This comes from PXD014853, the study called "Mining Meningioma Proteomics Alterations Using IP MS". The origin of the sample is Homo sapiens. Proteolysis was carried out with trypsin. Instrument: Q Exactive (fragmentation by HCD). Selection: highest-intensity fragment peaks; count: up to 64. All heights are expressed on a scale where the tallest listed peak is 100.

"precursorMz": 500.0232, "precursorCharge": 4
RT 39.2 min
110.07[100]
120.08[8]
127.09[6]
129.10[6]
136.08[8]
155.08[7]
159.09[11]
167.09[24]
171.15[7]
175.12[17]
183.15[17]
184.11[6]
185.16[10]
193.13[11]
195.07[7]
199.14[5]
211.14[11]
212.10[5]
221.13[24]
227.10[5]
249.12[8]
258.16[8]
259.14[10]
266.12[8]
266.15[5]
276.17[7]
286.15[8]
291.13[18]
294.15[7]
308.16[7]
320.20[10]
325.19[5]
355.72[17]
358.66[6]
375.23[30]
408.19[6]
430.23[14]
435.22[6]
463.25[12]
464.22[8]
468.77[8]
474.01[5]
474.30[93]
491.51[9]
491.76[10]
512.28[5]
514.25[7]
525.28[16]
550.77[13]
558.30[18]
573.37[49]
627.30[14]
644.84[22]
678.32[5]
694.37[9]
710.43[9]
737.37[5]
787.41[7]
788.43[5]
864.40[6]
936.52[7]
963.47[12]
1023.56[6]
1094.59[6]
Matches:
  NPLVWVH[+57.0215]ASPEHVVVTR	very likely
Mods: carbamidomethylation on H7 | Molecular formula: C91H141N27O24 | Calculated mass: 1996.0643 Da | Precursor mass error: -0.3 ppm | Explained intensity: 69% | Cleavages seen: 14 of 16 | Protein: Inter-alpha-trypsin inhibitor heavy chain H4 (ITIH4, Q14624) | Protein positions: 789-805 | Organism: Homo sapiens
Fragment matches: 110.07 H immonium, 159.09 W immonium, 171.15 int VV-CO, 175.12 y1, 183.15 int PL-CO, 184.11 a2, 195.07 b2-NH3, 199.14 int VV, 211.14 int PL, 212.10 b2, 227.10 int PE, 258.16 int VW-CO, 259.14 y2-NH3, 266.12 int H[+57.0215]A, 276.17 y2, 286.15 int VW, 294.15 int VH[+57.0215], 308.16 b3-NH3, 325.19 b3, 355.72 y6^2+, 375.23 y3, 430.23 y11^3+, 463.25 y12^3+, 468.77 y8^2+, 474.30 y4, 512.28 y9^2+, 525.28 y13^3+, 558.30 y14^3+, 573.37 y5, 644.84 y11^2+, 694.37 y12^2+, 710.43 y6, 787.41 y13^2+, 936.52 y8, 1023.56 y9, 1094.59 y10